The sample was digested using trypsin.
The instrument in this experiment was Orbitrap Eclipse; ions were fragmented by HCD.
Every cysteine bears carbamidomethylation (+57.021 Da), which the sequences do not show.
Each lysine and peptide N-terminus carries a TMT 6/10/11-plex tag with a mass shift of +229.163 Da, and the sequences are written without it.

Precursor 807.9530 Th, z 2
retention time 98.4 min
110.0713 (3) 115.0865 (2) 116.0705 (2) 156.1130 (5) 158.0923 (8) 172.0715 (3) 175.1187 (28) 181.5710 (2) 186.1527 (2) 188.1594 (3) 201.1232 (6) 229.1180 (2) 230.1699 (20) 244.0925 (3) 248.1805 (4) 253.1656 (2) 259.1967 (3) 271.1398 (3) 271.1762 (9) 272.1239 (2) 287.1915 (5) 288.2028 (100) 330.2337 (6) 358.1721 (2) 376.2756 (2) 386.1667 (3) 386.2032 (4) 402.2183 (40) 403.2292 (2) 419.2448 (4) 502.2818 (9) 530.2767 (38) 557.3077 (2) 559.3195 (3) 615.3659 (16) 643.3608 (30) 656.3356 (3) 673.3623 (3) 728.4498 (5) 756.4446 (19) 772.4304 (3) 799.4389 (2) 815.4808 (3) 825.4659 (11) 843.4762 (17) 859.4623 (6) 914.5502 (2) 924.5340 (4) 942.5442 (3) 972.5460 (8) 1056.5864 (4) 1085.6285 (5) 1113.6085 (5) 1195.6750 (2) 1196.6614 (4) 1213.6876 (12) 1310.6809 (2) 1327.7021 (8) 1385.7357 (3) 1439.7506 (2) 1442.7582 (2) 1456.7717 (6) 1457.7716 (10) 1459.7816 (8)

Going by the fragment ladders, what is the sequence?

The precursor appears at m/z 807.9530 with charge 2+; its neutral mass is 1613.891 Da.

y ions in order from the C-terminus, measured from water plus a proton (19.018):
y1 175.1187: +156.1009 = R
y2 288.2028: +113.0841 = L/I
y3 403.2292: +115.0264 = D
y(n) 559.3195: +156.0903 = a gap, perhaps R, or G + V
y(n) 673.3623: +114.0428 = N
y(n) 772.4304: +99.0681 = V
y(n) 859.4623: +87.0319 = S
y(n) 972.5460: +113.0837 = L/I
y(n) 1085.6285: +113.0825 = L/I
y(n) 1213.6876: +128.0591 = Q
Last y -> MH+ (whole peptide): 401.21 = a gap, perhaps D + G, after taking off the terminal +229.16

In the b series, reading runs from the N-terminus and begins at a proton (1.007):
b1 287.1915: +286.1842 = G with the terminal +229.16
b2 402.2183: +115.0268 = D
b3 530.2767: +128.0584 = Q
b4 643.3608: +113.0841 = L/I
b5 756.4446: +113.0838 = L/I
b6 843.4762: +87.0316 = S
b7 942.5442: +99.0680 = V
b8 1056.5864: +114.0422 = N
b9 1113.6085: +57.0221 = G
b11 1327.7021: +214.0936 = a gap, perhaps D + V
From the last b ion to the whole peptide (MH+ - H2O): 269.19 = a gap, perhaps L/I + R

b 1113.6085 plus y 403.2292 differs from the neutral mass plus two protons by 99.07 = V

Peptide: GDQILSVNGVDLR | calculated mass: 1613.894 Da. The masses do not tell L from I, so that choice is not read from the ladders.

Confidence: 99%
Ions assigned: 175.1187 -> y1; 288.2028 -> y2; 403.2292 -> y3; 559.3195 -> y5; 673.3623 -> y6; 772.4304 -> y7; 859.4623 -> y8; 972.5460 -> y9; 1085.6285 -> y10; 1213.6876 -> y11; 287.1915 -> b1; 402.2183 -> b2; 530.2767 -> b3; 643.3608 -> b4; 756.4446 -> b5; 843.4762 -> b6; 942.5442 -> b7; 1056.5864 -> b8; 1113.6085 -> b9; 1327.7021 -> b11; 158.0923 -> y1-NH3; 271.1762 -> y2-NH3; 386.2032 -> y3-NH3; 656.3356 -> y6-NH3; 1196.6614 -> y11-NH3; 825.4659 -> b6-H2O; 924.5340 -> b7-H2O; 1310.6809 -> b11-NH3; 259.1967 -> a1; 502.2818 -> a3; 615.3659 -> a4; 728.4498 -> a5; 815.4808 -> a6; 914.5502 -> a7; 799.4389 -> precursor-NH3^2; 172.0715 -> internal NG; 201.1232 -> internal LS; 229.1180 -> internal DL; 244.0925 -> internal DQ; 271.1398 -> internal VNG; 272.1239 -> internal GVD; 358.1721 -> internal SVNG; 386.1667 -> internal NGVD; 230.1699 -> tag ion